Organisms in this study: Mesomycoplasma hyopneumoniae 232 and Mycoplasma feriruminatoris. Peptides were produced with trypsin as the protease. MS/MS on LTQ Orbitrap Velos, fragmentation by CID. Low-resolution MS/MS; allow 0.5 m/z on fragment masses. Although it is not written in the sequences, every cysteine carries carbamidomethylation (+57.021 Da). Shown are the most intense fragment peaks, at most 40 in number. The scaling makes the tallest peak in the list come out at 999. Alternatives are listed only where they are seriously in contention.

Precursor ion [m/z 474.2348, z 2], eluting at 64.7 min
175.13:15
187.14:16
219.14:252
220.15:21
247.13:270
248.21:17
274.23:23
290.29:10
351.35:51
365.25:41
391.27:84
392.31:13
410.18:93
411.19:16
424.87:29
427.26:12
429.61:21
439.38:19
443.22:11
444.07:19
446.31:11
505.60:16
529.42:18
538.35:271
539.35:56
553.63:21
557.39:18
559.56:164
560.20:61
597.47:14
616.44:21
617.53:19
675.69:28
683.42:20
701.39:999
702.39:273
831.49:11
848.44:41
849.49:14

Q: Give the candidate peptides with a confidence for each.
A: VFYFTDR
Probability correct: 0.99

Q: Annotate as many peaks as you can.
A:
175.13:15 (y1)
187.14:16 (none)
219.14:252 (a2)
220.15:21 (none)
247.13:270 (b2)
248.21:17 (none)
274.23:23 (none)
290.29:10 (none)
351.35:51 (y5(2+))
365.25:41 (none)
391.27:84 (y3)
392.31:13 (none)
410.18:93 (b3)
411.19:16 (b3 13C)
424.87:29 (y6(2+))
427.26:12 (none)
429.61:21 (none)
439.38:19 (none)
443.22:11 (none)
444.07:19 (none)
446.31:11 (none)
505.60:16 (none)
529.42:18 (none)
538.35:271 (y4)
539.35:56 (none)
553.63:21 (none)
557.39:18 (none)
559.56:164 (none)
560.20:61 (none)
597.47:14 (none)
616.44:21 (none)
617.53:19 (none)
675.69:28 (none)
683.42:20 (none)
701.39:999 (y5)
702.39:273 (y5 13C)
831.49:11 (none)
848.44:41 (y6)
849.49:14 (y6 13C)

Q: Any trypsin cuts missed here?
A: Zero missed sites.

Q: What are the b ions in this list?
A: b2 and b3.